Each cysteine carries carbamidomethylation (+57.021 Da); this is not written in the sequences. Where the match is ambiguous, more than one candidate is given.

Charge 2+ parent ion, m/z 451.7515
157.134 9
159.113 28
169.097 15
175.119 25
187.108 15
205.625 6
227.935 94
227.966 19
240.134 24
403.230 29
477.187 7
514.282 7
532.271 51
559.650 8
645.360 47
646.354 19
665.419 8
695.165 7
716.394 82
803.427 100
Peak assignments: 175.12 [y1 +R], 403.23 [y3 +VE], 532.27 [y4 +E], 645.36 [y5 +L], 716.39 [y6 +A], 803.43 [y7 +S], 187.11 [b2 +VS], 169.10 [b2-H2O], 240.13 [b3-H2O], 159.11 [a2]
Peptide: VSALEVER (confidence 0.99)
Modifications: none | Formula: C38H67N11O14 | Calculated monoisotopic mass: 901.4869 Da | Precursor error: +1.7 ppm | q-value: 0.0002 | Residues the ladder does not order: V6-E7

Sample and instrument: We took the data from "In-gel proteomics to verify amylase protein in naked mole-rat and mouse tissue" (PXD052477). Organisms in this study: Mus musculus and Heterocephalus glaber. Recorded for this sample: extract: in-gel tryptic digest. The proteins had been digested by trypsin. These are HCD spectra acquired on Orbitrap Exploris 480.